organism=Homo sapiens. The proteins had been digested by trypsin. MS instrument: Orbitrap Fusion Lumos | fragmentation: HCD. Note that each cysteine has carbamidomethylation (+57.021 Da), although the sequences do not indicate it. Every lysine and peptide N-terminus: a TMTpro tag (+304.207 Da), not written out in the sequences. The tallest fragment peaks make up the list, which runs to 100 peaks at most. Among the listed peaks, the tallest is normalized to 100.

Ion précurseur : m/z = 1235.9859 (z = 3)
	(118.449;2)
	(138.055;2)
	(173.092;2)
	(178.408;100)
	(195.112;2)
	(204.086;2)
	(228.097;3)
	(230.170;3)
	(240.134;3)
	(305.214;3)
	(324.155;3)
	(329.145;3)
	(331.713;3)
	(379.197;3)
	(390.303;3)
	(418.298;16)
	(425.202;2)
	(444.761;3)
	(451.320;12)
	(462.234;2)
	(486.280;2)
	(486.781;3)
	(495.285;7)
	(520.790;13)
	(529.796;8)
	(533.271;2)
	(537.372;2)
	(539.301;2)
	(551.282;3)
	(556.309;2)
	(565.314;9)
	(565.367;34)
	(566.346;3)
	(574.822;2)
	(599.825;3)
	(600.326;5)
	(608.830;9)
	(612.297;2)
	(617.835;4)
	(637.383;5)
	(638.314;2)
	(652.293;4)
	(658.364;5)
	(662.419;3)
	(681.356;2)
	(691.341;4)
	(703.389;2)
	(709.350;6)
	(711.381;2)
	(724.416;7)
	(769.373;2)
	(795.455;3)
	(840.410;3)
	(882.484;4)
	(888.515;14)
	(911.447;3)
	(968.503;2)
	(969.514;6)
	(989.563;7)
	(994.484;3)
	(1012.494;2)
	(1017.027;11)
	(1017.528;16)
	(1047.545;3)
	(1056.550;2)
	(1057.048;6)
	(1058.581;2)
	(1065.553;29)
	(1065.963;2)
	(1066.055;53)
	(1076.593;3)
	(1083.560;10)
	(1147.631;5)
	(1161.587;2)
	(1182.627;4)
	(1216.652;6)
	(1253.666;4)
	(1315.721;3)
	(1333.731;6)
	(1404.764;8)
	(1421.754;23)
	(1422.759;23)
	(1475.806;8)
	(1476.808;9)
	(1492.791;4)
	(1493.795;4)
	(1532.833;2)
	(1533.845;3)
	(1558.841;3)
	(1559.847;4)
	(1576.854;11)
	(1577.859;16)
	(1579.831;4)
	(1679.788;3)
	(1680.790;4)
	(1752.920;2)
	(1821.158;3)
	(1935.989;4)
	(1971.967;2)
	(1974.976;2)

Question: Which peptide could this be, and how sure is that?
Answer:
* IFPPETSASVAATPPPSTASAPAAVNSSASADK (0.99)

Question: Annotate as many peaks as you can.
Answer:
y1 451.320
y2 566.346
y3 637.383
y4 724.416
y5 795.455
y6 882.484
y7 969.514
y8 1083.560
y9 1182.627
y10 1253.666
y12 1421.754
y12^2+ 711.381
y13 1492.791
y14 1579.831
y18 1935.989
y18^2+ 968.503
y19^2+ 1017.027
y20^2+ 1065.553
b1 418.298
b2 565.367
b3 662.419
b5 888.515
b6 989.563
b7 1076.593
b8 1147.631
b10 1333.731
b11 1404.764
b12 1475.806
b13 1576.854
y20-H2O^2+ 1056.550
y20-NH3^2+ 1057.048
b7-H2O 1058.581
b9-H2O 1216.652
b10-H2O 1315.721
b13-H2O 1558.841
a1 390.303
a2 537.372
int AT 173.092
int PP 195.112
int APA 240.134
int PPE 324.155
int PPPS 379.197
int PPET 425.202
int PPPSTA 551.282
whole tag 305.214
y19^2+ isotope 1017.528
y20^2+ isotope 1066.055
y12 isotope 1422.759
b12 isotope 1476.808
y13 isotope 1493.795
b13-H2O isotope 1559.847
b13 isotope 1577.859

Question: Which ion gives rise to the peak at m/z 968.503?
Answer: It is y18^2+ at m/z 968.503: the last 18 residues (PSTASAPAAVNSSASADK), charge 2+.